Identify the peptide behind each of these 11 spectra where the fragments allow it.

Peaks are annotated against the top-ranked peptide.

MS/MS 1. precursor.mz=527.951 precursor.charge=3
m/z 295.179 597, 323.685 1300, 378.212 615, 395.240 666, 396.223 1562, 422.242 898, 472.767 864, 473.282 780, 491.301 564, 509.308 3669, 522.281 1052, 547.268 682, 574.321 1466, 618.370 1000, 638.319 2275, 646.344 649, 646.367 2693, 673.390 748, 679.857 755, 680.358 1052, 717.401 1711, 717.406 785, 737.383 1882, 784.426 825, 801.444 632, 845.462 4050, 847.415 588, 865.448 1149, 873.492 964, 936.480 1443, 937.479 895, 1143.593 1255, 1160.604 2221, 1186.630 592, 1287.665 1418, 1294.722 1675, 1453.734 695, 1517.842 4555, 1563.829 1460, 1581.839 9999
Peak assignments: -
Likeliest peptide: not identified
Neutral mass: 1580.831 Da

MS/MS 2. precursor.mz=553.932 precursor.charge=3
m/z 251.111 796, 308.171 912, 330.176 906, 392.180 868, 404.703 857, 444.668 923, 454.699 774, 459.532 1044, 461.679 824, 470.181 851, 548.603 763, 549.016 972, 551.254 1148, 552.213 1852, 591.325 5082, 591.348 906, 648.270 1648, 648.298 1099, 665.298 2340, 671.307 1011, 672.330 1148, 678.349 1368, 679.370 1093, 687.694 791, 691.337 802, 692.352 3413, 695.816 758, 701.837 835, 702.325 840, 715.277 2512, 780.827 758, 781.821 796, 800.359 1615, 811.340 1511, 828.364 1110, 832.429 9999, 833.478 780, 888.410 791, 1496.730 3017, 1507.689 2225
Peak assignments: y5 591.325; y6 +S 678.349; y8 +PG 832.429; b5 715.277; b6 +I 828.364; y3-NH3 330.176; b6-NH3 811.340; b7-NH3++ 454.699; b11-H2O++ 648.298
Likeliest peptide: [Carbamidomethyl]-YNDQHIPGSPFTAR
P(correct): 0.25
Lower-ranked matches: YNDQH[Carbamidomethyl]IPGSPFTAR, probability 0.10
Neutral mass: 1658.774 Da

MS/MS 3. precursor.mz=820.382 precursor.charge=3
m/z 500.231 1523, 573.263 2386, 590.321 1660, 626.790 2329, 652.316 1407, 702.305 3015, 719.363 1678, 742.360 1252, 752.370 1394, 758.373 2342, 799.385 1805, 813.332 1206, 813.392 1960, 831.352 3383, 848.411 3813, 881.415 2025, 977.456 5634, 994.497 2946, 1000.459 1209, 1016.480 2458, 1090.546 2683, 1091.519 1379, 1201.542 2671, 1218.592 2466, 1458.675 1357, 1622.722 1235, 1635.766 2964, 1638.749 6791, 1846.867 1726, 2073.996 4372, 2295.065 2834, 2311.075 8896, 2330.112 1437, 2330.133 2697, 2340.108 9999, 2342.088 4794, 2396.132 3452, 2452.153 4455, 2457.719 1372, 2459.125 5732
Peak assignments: y5 573.263; y6 +E 702.305; y7 +E 831.352; y10 +EQL 1201.542; b8 1016.480; b12++ 758.373; y7-H2O 813.332; b6-NH3 742.360; b8-NH3++ 500.231
Likeliest peptide: KM[Oxidation]QQNIQELEEQLEEEES[Dehydrated]AR
P(correct): 0.20
Lower-ranked matches: KM[Oxidation]QQNIQELEEQLEEEE[Dehydrated]SAR, probability 0.10; KM[Oxidation]QQNIQELEEQLEEE[Dehydrated]ESAR, probability 0.10
Neutral mass: 2458.124 Da

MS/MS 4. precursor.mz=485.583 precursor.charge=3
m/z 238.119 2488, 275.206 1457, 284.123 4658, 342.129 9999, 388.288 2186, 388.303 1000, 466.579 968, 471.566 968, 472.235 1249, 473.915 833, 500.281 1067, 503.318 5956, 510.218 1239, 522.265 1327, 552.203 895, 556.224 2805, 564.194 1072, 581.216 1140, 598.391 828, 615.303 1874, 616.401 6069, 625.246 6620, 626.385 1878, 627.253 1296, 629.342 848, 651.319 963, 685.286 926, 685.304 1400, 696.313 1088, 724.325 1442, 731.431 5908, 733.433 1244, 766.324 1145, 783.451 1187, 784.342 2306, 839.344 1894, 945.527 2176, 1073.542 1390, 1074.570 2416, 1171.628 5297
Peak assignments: y2 +KK 275.206; y3 +L 388.288; y4 +D 503.318; y5 +L 616.401; y6 +D 731.431; y8 +DV 945.527; y9 +E 1074.570; y10 +P 1171.628; b3 +T[Dehydrated]EA 284.123; b5 +PE 510.218; b6 +D 625.246; b7 +V 724.325; b8 +D 839.344; y5-H2O 598.391; PED internal 342.129; PEDVD internal 556.224
Likeliest peptide: T[Dehydrated]EAPEDVDLDLKK
P(correct): 0.60
Lower-ranked matches: TE[Dehydrated]APEDVDLDLKK, probability 0.30
Neutral mass: 1453.727 Da

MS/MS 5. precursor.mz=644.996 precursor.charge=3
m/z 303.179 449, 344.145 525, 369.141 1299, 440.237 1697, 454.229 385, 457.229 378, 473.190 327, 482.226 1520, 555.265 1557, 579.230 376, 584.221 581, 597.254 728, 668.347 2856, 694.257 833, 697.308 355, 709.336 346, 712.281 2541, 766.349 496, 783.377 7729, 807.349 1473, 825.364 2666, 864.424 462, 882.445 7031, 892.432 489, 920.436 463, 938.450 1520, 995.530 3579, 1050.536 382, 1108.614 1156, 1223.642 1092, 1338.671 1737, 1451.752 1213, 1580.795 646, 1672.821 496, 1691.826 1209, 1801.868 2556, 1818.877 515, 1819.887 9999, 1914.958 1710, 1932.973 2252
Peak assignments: y2 +QR 303.179; y3 +H 440.237; y4 +D 555.265; y5 +L 668.347; y6 +D 783.377; y7 +V 882.445; y8 +L 995.530; y9 +L 1108.614; y10 +D 1223.642; y11 +D 1338.671; y12 +L 1451.752; y13 +E 1580.795; y15 +Q[Ammonia-loss]Q 1819.887; b4 482.226; b7 +LDD 825.364; b8 +L 938.450; y6-NH3 766.349; y14-NH3 1691.826; y15-H2O 1801.868; b7-H2O 807.349; b8-H2O 920.436; a4 454.229; precursor 1932.973; LDD internal 344.145; Q[Ammonia-loss]QE internal 369.141; LDDL internal 457.229; ELDD internal 473.190
Likeliest peptide: LQ[Ammonia-loss]QELDDLLVDLDHQR
P(correct): 0.35
Lower-ranked matches: LQQ[Ammonia-loss]ELDDLLVDLDHQR, probability 0.35
Neutral mass: 1931.966 Da

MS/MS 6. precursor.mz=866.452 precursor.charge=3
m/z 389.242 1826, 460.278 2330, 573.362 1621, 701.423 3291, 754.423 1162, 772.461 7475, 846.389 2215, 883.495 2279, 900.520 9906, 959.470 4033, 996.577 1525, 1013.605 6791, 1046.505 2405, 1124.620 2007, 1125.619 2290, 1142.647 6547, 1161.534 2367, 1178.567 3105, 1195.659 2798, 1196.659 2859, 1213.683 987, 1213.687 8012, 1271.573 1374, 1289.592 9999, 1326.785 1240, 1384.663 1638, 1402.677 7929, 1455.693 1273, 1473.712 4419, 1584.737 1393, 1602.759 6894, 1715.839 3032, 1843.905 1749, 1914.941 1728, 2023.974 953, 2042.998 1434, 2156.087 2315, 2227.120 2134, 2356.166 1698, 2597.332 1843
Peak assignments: y3 +ELK 389.242; y4 +A 460.278; y5 +I 573.362; y6 +Q 701.423; y7 +A 772.461; y8 +Q 900.520; y9 +L 1013.605; y10 +E 1142.647; y11 +A 1213.683; y21 2227.120; y22 +E 2356.166; b8 846.389; b9 +L 959.470; b10 +S 1046.505; b12 +D[Dehydrated]Q 1271.573; b13 +I 1384.663; b14 +A 1455.693; b15 +E 1584.737; y8-NH3 883.495; y9-NH3 996.577; y10-NH3 1125.619; y11-NH3 1196.659; precursor 2597.332
Likeliest peptide: KLEGDSTDLSD[Dehydrated]QIAELQAQIAELK
P(correct): 0.30
Lower-ranked matches: KLEGDSTDLSDQIAE[Dehydrated]LQAQIAELK, probability 0.10
Neutral mass: 2596.334 Da

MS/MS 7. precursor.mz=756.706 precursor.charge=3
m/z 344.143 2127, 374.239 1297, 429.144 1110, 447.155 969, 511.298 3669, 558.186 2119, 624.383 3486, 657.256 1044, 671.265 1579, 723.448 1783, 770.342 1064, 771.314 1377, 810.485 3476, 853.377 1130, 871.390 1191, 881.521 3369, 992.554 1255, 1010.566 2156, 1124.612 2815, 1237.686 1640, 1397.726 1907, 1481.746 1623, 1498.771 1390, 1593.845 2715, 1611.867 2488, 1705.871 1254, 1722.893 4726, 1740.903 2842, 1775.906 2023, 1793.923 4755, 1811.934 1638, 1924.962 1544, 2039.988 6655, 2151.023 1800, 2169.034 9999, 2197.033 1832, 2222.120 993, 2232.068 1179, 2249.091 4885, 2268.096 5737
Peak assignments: -
Likeliest peptide: unidentified
Neutral mass: 2267.096 Da

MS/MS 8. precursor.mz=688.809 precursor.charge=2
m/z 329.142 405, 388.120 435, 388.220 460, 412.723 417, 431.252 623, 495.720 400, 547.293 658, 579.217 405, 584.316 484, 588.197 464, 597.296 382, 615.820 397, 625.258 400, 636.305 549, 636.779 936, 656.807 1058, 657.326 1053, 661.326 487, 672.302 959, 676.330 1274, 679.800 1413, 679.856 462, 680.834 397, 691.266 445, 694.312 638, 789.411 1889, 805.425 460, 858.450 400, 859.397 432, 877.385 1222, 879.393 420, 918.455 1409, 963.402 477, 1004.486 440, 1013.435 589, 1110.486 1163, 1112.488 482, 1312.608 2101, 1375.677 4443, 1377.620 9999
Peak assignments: y4 547.293; y5 +E 676.330; y6 +L 789.411; y7 +E 918.455; b3 +EM[Oxidation]E[Dehydrated] 388.120; b5 +AE 588.197; precursor-CH4SO++ 656.807; precursor-H2O++ 679.800
Likeliest peptide: EM[Oxidation]E[Dehydrated]AELEDERK
P(correct): 0.45
Lower-ranked matches: E[Dehydrated]M[Oxidation]EAELEDERK, probability 0.45
Neutral mass: 1375.603 Da

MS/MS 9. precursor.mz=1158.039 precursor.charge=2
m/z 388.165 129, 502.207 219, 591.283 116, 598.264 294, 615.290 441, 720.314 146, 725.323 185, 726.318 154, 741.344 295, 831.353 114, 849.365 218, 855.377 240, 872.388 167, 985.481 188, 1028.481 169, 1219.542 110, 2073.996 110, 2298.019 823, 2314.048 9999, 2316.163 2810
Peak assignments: y5 591.283; y6 +E 720.314; y7 +E 849.365; y10 +EQL 1219.542; y17++ 1028.481; b3 +MQQ 388.165; b4 +N 502.207; b5 +I 615.290; b7 +QE 872.388; b8 +L 985.481; y7-H2O 831.353; b5-NH3 598.264; b6-NH3 726.318; b7-NH3 855.377
Likeliest peptide: MQQNIQELE[Dehydrated]EQLEEEESAR
P(correct): 0.85
Lower-ranked matches: nothing close
Modifications: dehydration on E9 | Neutral mass: 2314.063 Da | Order taken from the database: M1-Q2, Q6-E7, E10-L12, E15-R19

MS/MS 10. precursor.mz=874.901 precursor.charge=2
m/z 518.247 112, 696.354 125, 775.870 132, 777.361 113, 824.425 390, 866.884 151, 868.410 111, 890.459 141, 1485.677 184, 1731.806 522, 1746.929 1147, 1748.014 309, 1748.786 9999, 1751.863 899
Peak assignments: y7 777.361; y8 +L 890.459; precursor 1748.786
Likeliest peptide: KMED[Dehydrated]GVGC[Carbamidomethyl]LETAEEAK
P(correct): 0.20
Lower-ranked matches: KME[Dehydrated]DGVGC[Carbamidomethyl]LETAEEAK, probability 0.15
Neutral mass: 1747.787 Da

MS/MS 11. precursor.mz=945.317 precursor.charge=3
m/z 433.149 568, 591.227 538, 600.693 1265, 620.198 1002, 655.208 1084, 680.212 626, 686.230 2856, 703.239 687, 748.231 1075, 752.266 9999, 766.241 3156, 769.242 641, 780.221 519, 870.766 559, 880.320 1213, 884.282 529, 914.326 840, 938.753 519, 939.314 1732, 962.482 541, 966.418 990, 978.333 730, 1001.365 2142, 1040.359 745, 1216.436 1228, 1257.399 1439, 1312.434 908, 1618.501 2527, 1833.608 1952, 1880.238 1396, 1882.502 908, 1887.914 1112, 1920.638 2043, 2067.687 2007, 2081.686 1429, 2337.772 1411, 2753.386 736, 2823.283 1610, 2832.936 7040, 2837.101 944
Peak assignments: y4 655.208; y5 +P 752.266; y6 +Q 880.320; y7 +C[Carbamidomethyl] 1040.359; y8++ +C[Carbamidomethyl] 600.693; y9 +G 1257.399; y11++ +GG 686.230; y12++ +C[Carbamidomethyl] 766.241; y13 +S 1618.501; y15 +SQ 1833.608; y16 +S 1920.638; y17 +F 2067.687; b6 680.212; b8 +SF 914.326; b9 +S 1001.365; b11 +SQ 1216.436; precursor-H2O+++ 939.314; QSC[Carbamidomethyl]G internal 433.149
Likeliest peptide: [Carbamidomethyl]-TGSC[Carbamidomethyl]C[Carbamidomethyl]GSFSSQSC[Carbamidomethyl]GGGC[Carbamidomethyl]C[Carbamidomethyl]QPC[Carbamidomethyl]C[Carbamidomethyl]C[Carbamidomethyl]R
P(correct): 0.60
Lower-ranked matches: nothing close
Neutral mass: 2832.929 Da

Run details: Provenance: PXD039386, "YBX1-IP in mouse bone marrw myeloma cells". In terms of species, the sample is from Mus musculus. The sample: material: bone marrow myeloma cells; treatment: immunoprecipitation with anti-YBX1 antibody; extract: YBX1 immunoprecipitate, in-gel trypsin digest. Proteins were proteolysed with trypsin. MS instrument: Q Exactive HF | fragmentation: CID.